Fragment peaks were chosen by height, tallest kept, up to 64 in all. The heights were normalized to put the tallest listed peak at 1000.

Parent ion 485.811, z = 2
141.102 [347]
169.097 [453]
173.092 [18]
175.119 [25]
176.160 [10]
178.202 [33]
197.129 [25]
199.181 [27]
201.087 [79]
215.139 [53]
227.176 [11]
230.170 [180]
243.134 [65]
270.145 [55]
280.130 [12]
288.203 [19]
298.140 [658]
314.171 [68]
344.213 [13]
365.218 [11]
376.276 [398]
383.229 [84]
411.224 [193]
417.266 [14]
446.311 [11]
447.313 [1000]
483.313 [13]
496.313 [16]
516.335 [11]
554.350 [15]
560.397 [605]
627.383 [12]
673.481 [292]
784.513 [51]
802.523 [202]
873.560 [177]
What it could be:
  APELLAK(tmt): near certain, 98%
Calculated monoisotopic mass: 969.6062 Da; Bonds covered: 5 of 6; Source protein: Cullin-2 (Cul2, Q9D4H8); Residues: 387-393; Order not fixed by the main ion series: A1-P2
Annotation: a2+ 141.102, b2+ 169.097, internal LL-CO 199.181, internal EL-CO 215.139, internal LL 227.176, cleaved tag 230.170, internal EL 243.134, a3+ 270.145, b3-H2O+ 280.130, b3+ 298.140, y1+ 376.276, a4+ 383.229, b4+ 411.224, y2+ 447.313, y3+ 560.397, y4+ 673.481, y5-H2O+ 784.513, y5+ 802.523

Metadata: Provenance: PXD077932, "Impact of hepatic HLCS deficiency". Sample species: Mus musculus. Experimental condition: run type: fraction series; material: liver; genotype: Hlcs floxed; time: 24 h fasted; tmt mix: eGFP-injected control and iCre-injected Hlcs liver knockout; fraction: 15. Proteolysis was carried out with trypsin. Which instrument and fragmentation? Orbitrap Fusion Lumos and HCD.